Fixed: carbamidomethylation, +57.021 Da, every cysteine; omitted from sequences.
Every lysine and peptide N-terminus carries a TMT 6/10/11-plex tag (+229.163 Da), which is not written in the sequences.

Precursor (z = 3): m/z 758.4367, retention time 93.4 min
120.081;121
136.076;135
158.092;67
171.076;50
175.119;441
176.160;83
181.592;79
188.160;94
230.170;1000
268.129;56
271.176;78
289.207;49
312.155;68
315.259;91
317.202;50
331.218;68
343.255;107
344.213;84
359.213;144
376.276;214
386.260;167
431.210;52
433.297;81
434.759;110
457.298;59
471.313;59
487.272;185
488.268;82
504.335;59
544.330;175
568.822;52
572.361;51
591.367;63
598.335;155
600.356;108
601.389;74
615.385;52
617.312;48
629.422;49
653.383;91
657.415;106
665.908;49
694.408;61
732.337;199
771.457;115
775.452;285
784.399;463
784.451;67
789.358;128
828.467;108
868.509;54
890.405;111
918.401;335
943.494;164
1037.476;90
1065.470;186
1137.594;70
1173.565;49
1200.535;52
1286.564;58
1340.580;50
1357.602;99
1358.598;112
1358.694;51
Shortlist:
1. EQLLDDTPKPSSQK, high
Elemental formula: C91[13C]12H172N21[15N]3O32; Calculated mass: 2272.2883 Da; Precursor mass error: -0.0 ppm; Cleavages seen: 10 of 13; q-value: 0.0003; Measured neutral mass: 2272.288 Da; Order taken from the database: L4-D5, P8-K9, P10-S11
Peak labels:
ion	m/z
y1	376.276
y2	504.335
y3	591.367
y5	775.452
y7++	615.385
y8++	665.908
b1	359.213
b2	487.272
b3	600.356
b5	828.467
b6	943.494
a1	331.218
a3	572.361
cleaved tag	230.170

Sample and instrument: Organism: Sus scrofa domesticus. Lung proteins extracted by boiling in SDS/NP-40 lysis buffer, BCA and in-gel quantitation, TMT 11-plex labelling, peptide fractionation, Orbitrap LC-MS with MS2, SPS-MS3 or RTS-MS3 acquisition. The sample: material: lung tissue; tmt mix: control and hydrogen sulfide inhalation lung samples; fraction: fraction 4. Digest: trypsin. For these measurements the instrument was Orbitrap Fusion Lumos and fragmentation was done by HCD.